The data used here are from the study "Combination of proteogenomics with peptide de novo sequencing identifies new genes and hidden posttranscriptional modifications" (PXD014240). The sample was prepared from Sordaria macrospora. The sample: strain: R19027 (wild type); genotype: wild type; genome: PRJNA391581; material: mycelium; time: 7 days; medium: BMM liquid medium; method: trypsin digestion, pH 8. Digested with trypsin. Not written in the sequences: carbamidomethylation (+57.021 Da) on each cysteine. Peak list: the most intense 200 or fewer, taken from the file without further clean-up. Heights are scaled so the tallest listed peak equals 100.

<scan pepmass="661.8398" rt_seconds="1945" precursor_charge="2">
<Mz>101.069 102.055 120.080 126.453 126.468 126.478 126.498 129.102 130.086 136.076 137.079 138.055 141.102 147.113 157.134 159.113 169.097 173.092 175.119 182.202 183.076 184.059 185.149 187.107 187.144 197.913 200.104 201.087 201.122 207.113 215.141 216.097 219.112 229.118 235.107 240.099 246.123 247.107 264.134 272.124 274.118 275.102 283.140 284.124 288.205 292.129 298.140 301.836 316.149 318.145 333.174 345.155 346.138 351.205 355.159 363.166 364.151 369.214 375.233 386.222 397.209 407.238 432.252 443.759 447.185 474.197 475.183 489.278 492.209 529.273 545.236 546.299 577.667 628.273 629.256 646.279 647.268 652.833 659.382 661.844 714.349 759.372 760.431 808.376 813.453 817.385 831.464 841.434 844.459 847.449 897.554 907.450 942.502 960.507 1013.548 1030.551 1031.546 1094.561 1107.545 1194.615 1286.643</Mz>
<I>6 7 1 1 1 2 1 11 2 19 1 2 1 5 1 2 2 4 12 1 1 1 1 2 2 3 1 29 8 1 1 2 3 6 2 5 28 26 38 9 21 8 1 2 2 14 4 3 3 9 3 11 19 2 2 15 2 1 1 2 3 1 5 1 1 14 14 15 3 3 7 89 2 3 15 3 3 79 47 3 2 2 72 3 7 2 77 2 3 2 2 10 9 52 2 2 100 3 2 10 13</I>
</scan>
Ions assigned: y1+ +R = 175.119; y2+ +L = 288.205; y3+ +S = 375.233; y4+ +G = 432.252; y5+ +G = 489.278; y6+ +G = 546.299; y7+ +L = 659.382; y8+ +T = 760.431; y9+ +A = 831.464; y10+ +E = 960.507; y11+ +A = 1031.546; y12+ +Y = 1194.615; b2+ +QY = 292.129; b3+ +A = 363.166; b4+ +E = 492.209; y6-NH3+ = 529.273; y9-H2O+ = 813.453; y10-H2O+ = 942.502; b2-H2O+ = 274.118; b2-NH3+ = 275.102; b3-H2O+ = 345.155; b3-NH3+ = 346.138; b4-H2O+ = 474.197; b4-NH3+ = 475.183; b5-H2O+ = 545.236; b6-H2O+ = 646.279; b6-NH3+ = 647.268; b7-H2O+ = 759.372; a1+ = 101.069; a2+ = 264.134; precursor-H2O++ = 652.833; internal AT = 173.092; internal AE-H2O = 183.076; internal TL-CO = 187.144; internal AE = 201.087; internal SL = 201.122; internal YA-CO = 207.113; internal TL = 215.141; internal YA = 235.107; internal AEA = 272.124; internal YAE = 364.151; immonium E = 102.055; immonium Y = 136.076; immonium Y 13C = 137.079
Rank 1: QYAEATLGGGSLR, 99%
Chemical formula: C56H91N17O20
Precursor mass error: +1.8 ppm
Matched intensity: 79%
Protein: Maintenance of ploidy protein mob1 (SMACR_02346, A0A8S8ZTJ8)
Residues: 33-45
Measured neutral mass: 1321.665 Da
Stretches of unproven order: none